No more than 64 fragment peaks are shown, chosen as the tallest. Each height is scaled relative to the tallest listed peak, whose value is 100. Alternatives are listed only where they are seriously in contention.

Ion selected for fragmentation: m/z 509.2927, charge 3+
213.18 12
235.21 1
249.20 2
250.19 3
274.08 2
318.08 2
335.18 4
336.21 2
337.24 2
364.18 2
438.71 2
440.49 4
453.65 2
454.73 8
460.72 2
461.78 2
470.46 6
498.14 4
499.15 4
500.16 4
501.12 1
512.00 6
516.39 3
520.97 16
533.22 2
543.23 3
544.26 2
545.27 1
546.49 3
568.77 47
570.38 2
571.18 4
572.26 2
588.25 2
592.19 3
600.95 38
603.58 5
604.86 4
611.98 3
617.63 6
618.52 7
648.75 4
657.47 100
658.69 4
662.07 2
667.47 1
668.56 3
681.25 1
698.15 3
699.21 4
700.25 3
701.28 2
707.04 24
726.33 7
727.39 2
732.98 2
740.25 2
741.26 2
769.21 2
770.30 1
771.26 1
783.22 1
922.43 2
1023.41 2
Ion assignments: y(5) = 516.39, y(7) = 726.33, y(9)^2+ = 470.46, y(10)^2+ = 520.97, y(11)^2+ = 600.95, y(12)^2+ = 657.47, y(13)^2+ = 707.04, b(2) = 213.18, y(7) 13C = 727.39
Rank 1: IVLC(+57.02)TGRPIGGVQR
Match confidence: 0.99
Mods: carbamidomethylation on C4 | Calculated mass: 1524.8559 Da | Precursor error: +0.3 ppm | Matched intensity: 52% | Cleavages seen: 7 of 13 | Protein: Putative phosphatase YxeH (yxeH, P54947) | Position in protein: 38-51 | Species: Bacillus subtilis | Measured neutral mass: 1524.856 Da | Residues whose order the peaks leave open: G6-R7, P8-I9, G10-R14

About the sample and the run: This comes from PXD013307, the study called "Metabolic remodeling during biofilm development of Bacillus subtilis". Source species: Bacillus subtilis subsp. subtilis NCIB 3610 = ATCC 6051 = DSM 10. Conditions of this sample: strain: NCIB 3610; material: pellicle biofilm cells; time: 32 h. Cleavage enzyme: trypsin. For these spectra the fragmentation method was HCD. Fragment m/z values are accurate only to about 0.5.